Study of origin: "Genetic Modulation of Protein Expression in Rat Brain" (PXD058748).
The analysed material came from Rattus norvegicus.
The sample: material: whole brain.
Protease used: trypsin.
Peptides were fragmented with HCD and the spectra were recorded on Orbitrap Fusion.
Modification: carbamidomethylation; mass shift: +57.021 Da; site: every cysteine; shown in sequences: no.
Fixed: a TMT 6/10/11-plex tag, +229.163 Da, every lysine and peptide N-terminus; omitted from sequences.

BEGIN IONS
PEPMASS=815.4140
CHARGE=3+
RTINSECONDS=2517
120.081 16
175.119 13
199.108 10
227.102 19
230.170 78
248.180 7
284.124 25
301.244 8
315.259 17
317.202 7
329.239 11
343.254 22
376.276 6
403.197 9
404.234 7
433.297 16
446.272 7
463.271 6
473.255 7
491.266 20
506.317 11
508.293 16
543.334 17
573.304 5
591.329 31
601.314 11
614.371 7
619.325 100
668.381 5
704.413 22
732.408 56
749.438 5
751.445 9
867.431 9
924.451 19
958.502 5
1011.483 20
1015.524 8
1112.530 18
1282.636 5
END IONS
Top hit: SSSQIPEGFGLTSGGSNYSLAR - 99%
PTMs: only the fixed ones | Explained intensity: 75% | Bond coverage: 14 of 21 | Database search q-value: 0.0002 | Protein: WD repeat-containing protein 7 (Wdr7, Q9ERH3) | Protein positions: 1150-1171 | Protein's organism: Rattus norvegicus
Fragment annotation: 175.12 -> y1; 446.27 -> y4; 867.43 -> y8; 924.45 -> y9; 1011.48 -> y10; 1112.53 -> y11; 1282.64 -> y13; 317.20 -> b1; 404.23 -> b2; 491.27 -> b3; 619.33 -> b4; 732.41 -> b5; 958.50 -> b7; 1015.52 -> b8; 591.33 -> y5-H2O; 473.26 -> b3-H2O; 601.31 -> b4-H2O; 463.27 -> a3; 704.41 -> a5; 199.11 -> int(PE-CO); 227.10 -> int(PE); 284.12 -> int(PEG); 120.08 -> Imm-F; 230.17 -> cleaved tag